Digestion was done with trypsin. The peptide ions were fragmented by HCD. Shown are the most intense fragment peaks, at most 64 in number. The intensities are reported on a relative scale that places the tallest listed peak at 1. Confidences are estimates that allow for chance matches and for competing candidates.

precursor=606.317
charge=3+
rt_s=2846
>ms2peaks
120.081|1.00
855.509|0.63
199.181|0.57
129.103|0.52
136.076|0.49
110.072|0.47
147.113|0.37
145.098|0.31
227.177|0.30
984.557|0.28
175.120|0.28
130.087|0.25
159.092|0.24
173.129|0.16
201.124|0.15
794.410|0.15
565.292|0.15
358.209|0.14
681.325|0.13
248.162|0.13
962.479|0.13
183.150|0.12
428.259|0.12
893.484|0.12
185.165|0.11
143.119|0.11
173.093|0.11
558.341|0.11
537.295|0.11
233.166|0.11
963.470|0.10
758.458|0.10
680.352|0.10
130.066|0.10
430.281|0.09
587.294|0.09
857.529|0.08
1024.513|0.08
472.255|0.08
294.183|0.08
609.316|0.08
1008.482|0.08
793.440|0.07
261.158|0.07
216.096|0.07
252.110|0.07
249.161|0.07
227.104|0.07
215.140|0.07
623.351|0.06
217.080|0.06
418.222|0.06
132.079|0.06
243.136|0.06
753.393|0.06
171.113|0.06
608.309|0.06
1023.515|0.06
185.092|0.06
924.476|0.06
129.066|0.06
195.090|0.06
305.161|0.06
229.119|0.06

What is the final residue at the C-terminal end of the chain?
Lysine, written K.

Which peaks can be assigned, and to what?
ion	m/z
imm(H)	110.072
y1-H2O+	129.103
y1-NH3+	130.087
y1+	147.113
b2+	217.080
y3+	261.158
y6++	305.161
y4+	358.209
y5+	472.255
y6+	609.316
y7+	680.352
b6+	681.325
y8+	793.440
b8+	893.484
y9+	924.476
b9+	1024.513

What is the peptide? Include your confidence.
N(deam)TVHIDVIMLAHNPGGK
Confidence in the match: 95%
Other candidates: n/a

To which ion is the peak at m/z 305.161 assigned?
m/z 305.161 is y6++: the last 6 residues (HNPGGK), charge 2+.

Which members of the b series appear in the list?
b2, b6, b8 and b9.

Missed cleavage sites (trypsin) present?
None were missed.

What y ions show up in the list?
y1, y3, y4, y5, y6, y7, y8 and y9.